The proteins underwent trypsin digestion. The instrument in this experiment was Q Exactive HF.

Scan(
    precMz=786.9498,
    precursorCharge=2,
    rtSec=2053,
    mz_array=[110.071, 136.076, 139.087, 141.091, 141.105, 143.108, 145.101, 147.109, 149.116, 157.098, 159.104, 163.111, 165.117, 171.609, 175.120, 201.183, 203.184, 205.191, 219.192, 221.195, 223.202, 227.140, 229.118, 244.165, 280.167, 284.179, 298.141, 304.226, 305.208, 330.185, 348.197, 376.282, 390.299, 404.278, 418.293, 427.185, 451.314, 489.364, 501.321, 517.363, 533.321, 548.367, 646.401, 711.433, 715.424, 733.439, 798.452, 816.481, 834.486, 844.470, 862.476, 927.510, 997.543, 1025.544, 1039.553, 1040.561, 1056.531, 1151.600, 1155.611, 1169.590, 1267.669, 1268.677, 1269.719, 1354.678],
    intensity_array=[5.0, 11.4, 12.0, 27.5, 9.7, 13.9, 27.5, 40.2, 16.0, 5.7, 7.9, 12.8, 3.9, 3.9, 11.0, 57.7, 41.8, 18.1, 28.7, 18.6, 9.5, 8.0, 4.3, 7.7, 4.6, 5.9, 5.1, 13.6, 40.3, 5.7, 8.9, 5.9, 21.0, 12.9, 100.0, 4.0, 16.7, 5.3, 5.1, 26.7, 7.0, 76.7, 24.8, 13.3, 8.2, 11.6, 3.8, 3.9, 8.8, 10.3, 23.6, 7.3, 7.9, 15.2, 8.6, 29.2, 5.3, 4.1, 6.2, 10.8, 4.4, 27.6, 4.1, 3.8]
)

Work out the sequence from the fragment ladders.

Neutral mass 1571.885 Da (precursor m/z 786.9498, 2+).

Series: y; read from: C-terminus; start: water plus a proton (19.018):
y1 451.314: +432.296 = K(+304.21)
y2 548.367: +97.053 = P
y3 711.433: +163.066 = Y
y5 927.510: +216.077 = a gap, perhaps D + T, or E + S
y7 1155.611: +228.101 = a gap, perhaps D + L/I, or E + V, or M + P, or N + N
Step from the final y ion to the whole peptide (MH+): 417.28 = L/I with the terminal +304.21

b ladder, starting at 1.007 for a proton, read from the N-terminus:
b1 418.293: +417.286 = L/I with the terminal +304.21
b2 517.363: +99.070 = V
b3 646.401: +129.038 = E
b4 733.439: +87.038 = S
b5 862.476: +129.037 = E
b6 1025.544: +163.068 = Y
Between the last b ion and the whole peptide (MH+ - H2O): 529.34 = a gap, perhaps K(+304.21) + P

The peptide that matches is [iTRAQ8plex]-IVESEYPK[iTRAQ8plex], with a calculated mass of 1571.902 Da. The masses do not tell L from I, so that choice is not read from the ladders.

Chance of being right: 0.90
Peak labels: 451.314 y(1), 548.367 y(2), 711.433 y(3), 927.510 y(5), 1056.531 y(6), 1155.611 y(7), 418.293 b(1), 517.363 b(2), 646.401 b(3), 733.439 b(4), 862.476 b(5), 1025.544 b(6), 715.424 b(4)-H2O, 844.470 b(5)-H2O, 390.299 a(1), 489.364 a(2), 834.486 a(5), 997.543 a(6), 136.076 immonium Y, 305.208 whole tag